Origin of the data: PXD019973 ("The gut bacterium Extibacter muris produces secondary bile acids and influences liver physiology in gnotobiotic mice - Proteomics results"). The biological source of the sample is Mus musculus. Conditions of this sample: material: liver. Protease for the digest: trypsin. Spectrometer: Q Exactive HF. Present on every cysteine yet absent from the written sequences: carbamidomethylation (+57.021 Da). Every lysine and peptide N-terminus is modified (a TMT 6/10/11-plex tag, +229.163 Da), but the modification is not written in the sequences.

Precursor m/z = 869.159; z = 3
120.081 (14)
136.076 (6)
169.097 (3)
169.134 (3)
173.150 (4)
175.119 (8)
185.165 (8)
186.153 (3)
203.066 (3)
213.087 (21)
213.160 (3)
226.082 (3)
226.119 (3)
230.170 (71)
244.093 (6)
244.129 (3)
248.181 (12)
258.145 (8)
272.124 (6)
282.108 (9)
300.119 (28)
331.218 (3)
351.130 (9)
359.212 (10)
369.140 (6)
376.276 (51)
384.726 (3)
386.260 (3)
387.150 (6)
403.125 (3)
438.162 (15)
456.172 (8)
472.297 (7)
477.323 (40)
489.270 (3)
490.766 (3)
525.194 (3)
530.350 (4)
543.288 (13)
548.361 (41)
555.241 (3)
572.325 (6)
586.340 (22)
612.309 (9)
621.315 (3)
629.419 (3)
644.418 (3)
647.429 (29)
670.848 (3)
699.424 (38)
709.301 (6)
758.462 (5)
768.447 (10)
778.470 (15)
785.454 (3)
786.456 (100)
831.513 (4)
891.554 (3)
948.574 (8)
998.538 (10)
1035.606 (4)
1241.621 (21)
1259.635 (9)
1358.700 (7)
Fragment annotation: 786.456 [b5] | 230.170 [whole tag] | 376.276 [y1] | 548.361 [y3] | 477.323 [y2] | 699.424 [b4] | 647.429 [y4] | 300.119 [int. SPD] | 586.340 [b3] | 1241.621 [b10-H2O] | 213.087 [int. PD] | 778.470 [y5] | 768.447 [b5-H2O] | 998.538 [b7] | 359.212 [b1] | 1259.635 [b10] | 282.108 [int. SPD-H2O] | 185.165 [int. VI-CO] | 258.145 [int. SGL] | 948.574 [y7] | 472.297 [b2] | 1358.700 [b11] | 387.150 [int. SPDS] | 758.462 [a5] | 530.350 [y3-H2O] | 1035.606 [y8] | 331.218 [a1] | 891.554 [y6] | 629.419 [y4-H2O] | 203.066 [int. DS] | 226.119 [int. VSG-H2O] | 244.129 [int. VSG] | 213.160 [int. VI]
What it could be:
1. EINLSPDSSSVIVSGLMVATK (99%)
Modifications: only the fixed ones | Matched intensity: 77% | Bonds covered: 16 of 20 | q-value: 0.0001 | Organism: Mus musculus | Order taken from the database: P6-D7, I12-V13